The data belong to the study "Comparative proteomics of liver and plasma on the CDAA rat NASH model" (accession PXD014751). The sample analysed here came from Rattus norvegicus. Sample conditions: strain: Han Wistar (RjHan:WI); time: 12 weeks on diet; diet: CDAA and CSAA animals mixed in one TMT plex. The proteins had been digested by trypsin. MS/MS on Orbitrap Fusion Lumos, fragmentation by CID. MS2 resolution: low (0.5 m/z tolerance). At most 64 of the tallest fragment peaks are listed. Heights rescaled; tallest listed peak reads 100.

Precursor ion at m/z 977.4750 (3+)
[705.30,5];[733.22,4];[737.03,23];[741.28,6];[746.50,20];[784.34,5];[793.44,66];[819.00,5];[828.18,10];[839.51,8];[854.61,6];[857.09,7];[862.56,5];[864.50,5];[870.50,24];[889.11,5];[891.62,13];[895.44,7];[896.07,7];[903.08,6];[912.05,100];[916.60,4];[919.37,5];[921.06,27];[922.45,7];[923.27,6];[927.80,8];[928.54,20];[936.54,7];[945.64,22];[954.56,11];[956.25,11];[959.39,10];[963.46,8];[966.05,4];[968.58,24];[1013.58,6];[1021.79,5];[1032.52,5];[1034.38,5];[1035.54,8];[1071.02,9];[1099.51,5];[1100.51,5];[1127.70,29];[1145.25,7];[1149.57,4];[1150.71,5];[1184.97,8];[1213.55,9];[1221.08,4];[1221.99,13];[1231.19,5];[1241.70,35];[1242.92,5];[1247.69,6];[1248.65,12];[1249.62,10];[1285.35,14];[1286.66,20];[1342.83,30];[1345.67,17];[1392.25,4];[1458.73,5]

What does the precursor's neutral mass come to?
By the relation M = (m/z − 1.00728) × 3, M is 2929.403 Da.

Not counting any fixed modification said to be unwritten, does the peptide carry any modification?
Yes. Mods: a TMT 6/10/11-plex tag on the N-terminus and a TMT 6/10/11-plex tag on K6.

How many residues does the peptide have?
It contains 22 residues.

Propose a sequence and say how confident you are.
1) (tmt)-EPWDGK(tmt)DGELPVEDDIDLSDVE (confident, 99%)

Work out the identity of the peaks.
737.03 b9²⁺, 793.44 b10²⁺, 891.62 b12²⁺, 956.25 b13²⁺, 1013.58 b14²⁺, 1071.02 b15²⁺, 1127.70 b16²⁺, 1145.25 y19²⁺, 1149.57 y10, 1184.97 b17²⁺, 1241.70 b18²⁺, 1248.65 y11, 1249.62 y11 13C, 1285.35 b19²⁺, 1286.66 b7 or y21²⁺, 1342.83 b20²⁺, 1345.67 y12, 1392.25 b21²⁺, 1458.73 y13

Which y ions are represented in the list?
y10, y11, y12, y13 and y19.

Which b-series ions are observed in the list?
b9, b10, b12, b13, b14, b15, b16, b17, b18, b19, b20 and b21.